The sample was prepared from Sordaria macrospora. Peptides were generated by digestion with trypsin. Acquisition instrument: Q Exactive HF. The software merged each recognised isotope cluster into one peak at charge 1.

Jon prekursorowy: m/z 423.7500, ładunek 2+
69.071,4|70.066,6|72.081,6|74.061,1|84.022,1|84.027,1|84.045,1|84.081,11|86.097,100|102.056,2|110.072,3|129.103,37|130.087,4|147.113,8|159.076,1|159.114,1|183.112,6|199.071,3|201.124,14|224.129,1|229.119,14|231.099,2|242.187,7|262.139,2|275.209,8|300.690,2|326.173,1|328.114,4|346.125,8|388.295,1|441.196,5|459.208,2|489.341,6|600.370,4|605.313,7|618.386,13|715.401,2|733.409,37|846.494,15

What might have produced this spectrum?
IDETLKK
Chance of being right: 0.99
Close rivals: none

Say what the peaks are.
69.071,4 [unassigned]|70.066,6 [unassigned]|72.081,6 [unassigned]|74.061,1 [Imm-T]|84.022,1 [unassigned]|84.027,1 [unassigned]|84.045,1 [Imm-E-H2O]|84.081,11 [Imm-K-NH3]|86.097,100 [Imm-L/I]|102.056,2 [Imm-E]|110.072,3 [unassigned]|129.103,37 [y1-H2O]|130.087,4 [y1-NH3]|147.113,8 [y1]|159.076,1 [unassigned]|159.114,1 [unassigned]|183.112,6 [unassigned]|199.071,3 [unassigned]|201.124,14 [a2]|224.129,1 [unassigned]|229.119,14 [b2]|231.099,2 [int. ET]|242.187,7 [int. LK]|262.139,2 [unassigned]|275.209,8 [y2]|300.690,2 [y5-H2O^2]|326.173,1 [unassigned]|328.114,4 [int. DET-H2O]|346.125,8 [int. DET]|388.295,1 [y3]|441.196,5 [b4-H2O]|459.208,2 [b4]|489.341,6 [y4]|600.370,4 [y5-H2O]|605.313,7 [unassigned]|618.386,13 [y5]|715.401,2 [y6-H2O]|733.409,37 [y6]|846.494,15 [parent]

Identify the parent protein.
NADP-dependent oxidoreductase domain-containing protein (SMACR_00518, A0A8S9A5I5), residues 307 to 313; the same sequence is also encoded elsewhere (other genes: 1).

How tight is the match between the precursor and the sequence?
Error -0.5 ppm vs. calculated m/z 423.7502.